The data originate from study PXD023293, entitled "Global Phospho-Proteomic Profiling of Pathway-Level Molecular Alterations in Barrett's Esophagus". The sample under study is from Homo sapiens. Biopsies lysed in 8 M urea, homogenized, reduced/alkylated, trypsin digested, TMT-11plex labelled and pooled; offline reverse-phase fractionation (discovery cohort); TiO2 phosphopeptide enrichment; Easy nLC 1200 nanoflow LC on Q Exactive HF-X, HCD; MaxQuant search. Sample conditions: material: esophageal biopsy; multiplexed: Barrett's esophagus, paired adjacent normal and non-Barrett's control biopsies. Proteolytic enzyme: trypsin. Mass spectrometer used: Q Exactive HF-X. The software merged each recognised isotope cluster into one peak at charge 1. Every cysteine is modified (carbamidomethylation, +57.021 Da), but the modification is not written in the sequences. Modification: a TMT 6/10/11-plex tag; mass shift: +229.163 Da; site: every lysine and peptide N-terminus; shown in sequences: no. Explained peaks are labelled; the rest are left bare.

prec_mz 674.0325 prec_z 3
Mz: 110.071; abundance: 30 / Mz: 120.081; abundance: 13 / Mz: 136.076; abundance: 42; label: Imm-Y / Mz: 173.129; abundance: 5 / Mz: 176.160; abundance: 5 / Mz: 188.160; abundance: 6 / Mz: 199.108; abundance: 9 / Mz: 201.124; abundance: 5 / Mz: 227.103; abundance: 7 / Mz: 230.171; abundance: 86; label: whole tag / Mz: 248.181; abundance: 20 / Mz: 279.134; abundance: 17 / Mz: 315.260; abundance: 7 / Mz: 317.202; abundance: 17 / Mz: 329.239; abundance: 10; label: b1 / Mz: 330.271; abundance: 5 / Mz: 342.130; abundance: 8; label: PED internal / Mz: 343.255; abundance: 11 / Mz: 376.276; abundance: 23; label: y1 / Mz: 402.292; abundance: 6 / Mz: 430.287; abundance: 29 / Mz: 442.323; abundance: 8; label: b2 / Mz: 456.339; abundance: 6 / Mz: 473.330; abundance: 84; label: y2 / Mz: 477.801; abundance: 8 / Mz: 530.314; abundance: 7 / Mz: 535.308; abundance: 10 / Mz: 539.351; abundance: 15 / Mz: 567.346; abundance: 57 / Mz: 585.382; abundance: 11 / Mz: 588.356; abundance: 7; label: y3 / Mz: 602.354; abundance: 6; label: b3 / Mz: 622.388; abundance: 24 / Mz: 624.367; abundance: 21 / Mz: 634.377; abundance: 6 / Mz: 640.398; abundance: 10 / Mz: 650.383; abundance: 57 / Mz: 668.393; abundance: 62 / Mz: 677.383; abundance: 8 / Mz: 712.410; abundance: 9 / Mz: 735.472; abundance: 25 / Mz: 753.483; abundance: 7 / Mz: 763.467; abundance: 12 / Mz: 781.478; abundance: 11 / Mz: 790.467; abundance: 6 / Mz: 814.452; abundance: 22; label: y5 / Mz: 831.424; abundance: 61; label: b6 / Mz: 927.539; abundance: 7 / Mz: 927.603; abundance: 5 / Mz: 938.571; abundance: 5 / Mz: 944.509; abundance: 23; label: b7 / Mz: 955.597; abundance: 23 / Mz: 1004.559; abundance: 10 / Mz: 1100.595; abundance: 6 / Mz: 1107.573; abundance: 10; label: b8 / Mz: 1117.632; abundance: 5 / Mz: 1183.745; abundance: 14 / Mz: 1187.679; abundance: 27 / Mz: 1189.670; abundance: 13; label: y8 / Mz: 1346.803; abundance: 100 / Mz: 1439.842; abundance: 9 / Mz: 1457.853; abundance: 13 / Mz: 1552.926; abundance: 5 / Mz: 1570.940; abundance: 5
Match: VLCGGDIYVPEDPK [0.99]
Mods: only the fixed ones
Formula: C85[13C]8H148N18[15N]2O27S
Monoisotopic mass: 2019.0753 Da
Mass error: +0.2 ppm
Bond coverage: 10 of 13
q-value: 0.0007
Protein: 4-trimethylaminobutyraldehyde dehydrogenase (ALDH9A1, P49189)
Protein positions: 353-366
Taxon: Homo sapiens
Precursor neutral mass: 2019.076 Da
Residues the ladder does not order: G4-D6, P10-E11